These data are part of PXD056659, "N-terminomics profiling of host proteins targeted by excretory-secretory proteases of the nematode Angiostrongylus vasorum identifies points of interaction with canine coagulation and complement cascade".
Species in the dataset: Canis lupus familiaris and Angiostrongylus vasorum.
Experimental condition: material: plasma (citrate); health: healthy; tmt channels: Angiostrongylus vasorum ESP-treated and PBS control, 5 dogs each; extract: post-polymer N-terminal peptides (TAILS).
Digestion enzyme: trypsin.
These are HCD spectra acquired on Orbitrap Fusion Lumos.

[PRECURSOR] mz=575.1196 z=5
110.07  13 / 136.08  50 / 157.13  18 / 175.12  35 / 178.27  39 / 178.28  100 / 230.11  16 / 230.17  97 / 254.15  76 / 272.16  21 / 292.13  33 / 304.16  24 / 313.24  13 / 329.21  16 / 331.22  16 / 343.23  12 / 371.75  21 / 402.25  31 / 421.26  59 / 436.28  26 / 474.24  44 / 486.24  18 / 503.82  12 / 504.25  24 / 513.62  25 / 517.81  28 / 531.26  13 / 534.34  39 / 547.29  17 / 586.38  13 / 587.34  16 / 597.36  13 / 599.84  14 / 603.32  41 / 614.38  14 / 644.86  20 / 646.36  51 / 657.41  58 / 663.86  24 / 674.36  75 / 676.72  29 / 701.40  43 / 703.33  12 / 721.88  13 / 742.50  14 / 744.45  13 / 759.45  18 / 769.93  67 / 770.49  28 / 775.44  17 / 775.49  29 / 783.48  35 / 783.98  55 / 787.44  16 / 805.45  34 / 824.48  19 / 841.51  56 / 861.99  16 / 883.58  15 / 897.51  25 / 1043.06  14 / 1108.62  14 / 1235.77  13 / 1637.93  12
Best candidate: RPYSVAIAGYALAHLDK[+229.1629]LEGDNLR, near certain
Mods: a TMT 6/10/11-plex tag on K17
Theoretical neutral mass: 2870.5606 Da
Precursor mass error: +0.4 ppm
Intensity explained: 44%
Bond coverage: 14 of 23
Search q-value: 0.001
Source protein: Complement C3 (C3, A0A8C0NYP3)
Neutral mass: 2870.562 Da
Residues whose order the peaks leave open: R1-S4, A8-Y10, K17-L18, E19-D21, N22-L23
Assignments:
110.07  13 = imm H / 136.08  50 = imm Y / 157.13  18 = none / 175.12  35 = y1 / 178.27  39 = none / 178.28  100 = none / 230.11  16 = none / 230.17  97 = whole tag / 254.15  76 = none / 272.16  21 = none / 292.13  33 = internal-AGY / 304.16  24 = none / 313.24  13 = none / 329.21  16 = none / 331.22  16 = none / 343.23  12 = none / 371.75  21 = none / 402.25  31 = y3 / 421.26  59 = none / 436.28  26 = none / 474.24  44 = none / 486.24  18 = b4-H2O / 503.82  12 = none / 504.25  24 = b4 / 513.62  25 = y11+++ / 517.81  28 = none / 531.26  13 = none / 534.34  39 = none / 547.29  17 = none / 586.38  13 = internal-LDK[+229.1629] / 587.34  16 = y8++ / 597.36  13 = none / 599.84  14 = none / 603.32  41 = b5 / 614.38  14 = none / 644.86  20 = y9++ / 646.36  51 = a6 / 657.41  58 = internal-K[+229.1629]LEG / 663.86  24 = none / 674.36  75 = b6 / 676.72  29 = none / 701.40  43 = y10++ / 703.33  12 = y6 / 721.88  13 = none / 742.50  14 = none / 744.45  13 = none / 759.45  18 = a7 / 769.93  67 = y11++ / 770.49  28 = none / 775.44  17 = none / 775.49  29 = none / 783.48  35 = none / 783.98  55 = none / 787.44  16 = b7 / 805.45  34 = y12++ / 824.48  19 = none / 841.51  56 = none / 861.99  16 = y13++ / 883.58  15 = none / 897.51  25 = y14++ / 1043.06  14 = none / 1108.62  14 = none / 1235.77  13 = none / 1637.93  12 = none